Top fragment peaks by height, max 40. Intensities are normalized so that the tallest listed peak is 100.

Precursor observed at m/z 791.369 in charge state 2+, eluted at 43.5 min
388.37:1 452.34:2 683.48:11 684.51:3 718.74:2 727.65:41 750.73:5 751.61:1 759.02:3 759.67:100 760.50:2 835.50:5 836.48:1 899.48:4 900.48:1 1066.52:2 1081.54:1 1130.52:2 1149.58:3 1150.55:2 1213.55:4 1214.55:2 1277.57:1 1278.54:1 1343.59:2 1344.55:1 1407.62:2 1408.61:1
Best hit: [+304.2054]-M[+15.9949]ANM[+15.9949]DFVFDR
ID confidence: 0.90
Molecular formula: C61[13C]7H104N17[15N]O21S2
Calculated monoisotopic mass: 1580.7270 Da
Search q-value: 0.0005
Source protein: Cap-specific mRNA (nucleoside-2'-O-)-methyltransferase 1 (Cmtr1, Q5U2Z5)
Residues: 239-248
Annotated peaks:
ion	m/z
b1	452.34
y5	683.48
y5 iso1	684.51
b5	899.48
b5 iso1	900.48

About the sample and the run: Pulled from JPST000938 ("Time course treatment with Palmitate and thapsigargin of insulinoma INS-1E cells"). Material from Rattus rattus was analysed. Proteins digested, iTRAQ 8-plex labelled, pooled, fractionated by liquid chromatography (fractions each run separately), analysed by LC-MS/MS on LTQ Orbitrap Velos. The enzyme used for digestion was trypsin. MS/MS on LTQ Orbitrap Velos, fragmentation by CID. Fragment masses are of low resolution, good to about 0.5 m/z.